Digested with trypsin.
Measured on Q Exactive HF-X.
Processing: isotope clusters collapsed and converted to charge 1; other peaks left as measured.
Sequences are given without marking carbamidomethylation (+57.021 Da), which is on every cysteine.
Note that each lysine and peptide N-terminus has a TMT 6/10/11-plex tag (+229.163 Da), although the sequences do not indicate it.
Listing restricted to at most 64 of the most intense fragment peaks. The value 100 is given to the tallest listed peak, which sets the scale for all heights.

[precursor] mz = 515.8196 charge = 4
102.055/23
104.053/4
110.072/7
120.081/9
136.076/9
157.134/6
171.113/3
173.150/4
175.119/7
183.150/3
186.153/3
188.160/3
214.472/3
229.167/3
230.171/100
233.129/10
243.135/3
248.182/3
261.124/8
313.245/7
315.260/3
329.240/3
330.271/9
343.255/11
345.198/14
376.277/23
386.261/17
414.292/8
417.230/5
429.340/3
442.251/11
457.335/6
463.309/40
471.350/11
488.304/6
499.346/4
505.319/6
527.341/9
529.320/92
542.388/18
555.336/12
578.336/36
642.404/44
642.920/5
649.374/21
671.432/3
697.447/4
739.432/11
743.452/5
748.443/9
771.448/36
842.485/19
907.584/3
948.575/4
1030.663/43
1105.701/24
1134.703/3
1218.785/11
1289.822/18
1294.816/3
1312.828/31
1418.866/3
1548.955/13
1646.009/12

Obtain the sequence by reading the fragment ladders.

Charge 4+ and m/z 515.8196 put the neutral mass of the precursor at 2059.249 Da.

y ladder, read from the C-terminal end, beginning with water plus a proton (19.018):
y1 376.277: +357.259 = K(+229.16)
y2 463.309: +87.032 = S
y3 578.336: +115.027 = D
y4 649.374: +71.038 = A
y5 748.443: +99.069 = V
y6 1105.701: +357.258 = K(+229.16)
y7 1218.785: +113.084 = L/I
y8 1289.822: +71.037 = A
y9 1418.866: +129.044 = E
Gap from the last y ion to MH+: 641.39 = an open gap

b series | from N-terminus | start H+ (1.007):
b1 343.255: +342.248 = L/I with the terminal +229.16
b2 414.292: +71.037 = A
b3 529.320: +115.028 = D
b4 642.404: +113.084 = L/I
b5 771.448: +129.044 = E
b6 842.485: +71.037 = A
b8 1312.828: +470.343 = perhaps K(+229.16) + L/I (order unknown)

The matching peptide is LADLEALKVADSK; 2059.250 Da is its calculated mass. Caveat: nothing in these steps tells L from I.

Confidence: secure, 99%
Identified fragments: {"102.055": "imm(E)", "171.113": "int. VA", "230.171": "intact tag", "243.135": "int. LE", "315.260": "a1", "343.255": "b1", "376.277": "y1", "414.292": "b2", "429.340": "int. KV-CO", "457.335": "int. KV", "463.309": "y2", "471.350": "int. LK", "529.320": "b3", "542.388": "int. ALK", "578.336": "y3", "642.404": "b4", "649.374": "y4", "671.432": "int. EALK", "697.447": "b9-H2O++", "743.452": "a5", "748.443": "y5", "771.448": "b5", "842.485": "b6", "1105.701": "y6", "1218.785": "y7", "1289.822": "y8", "1294.816": "b8-H2O", "1312.828": "b8", "1418.866": "y9"}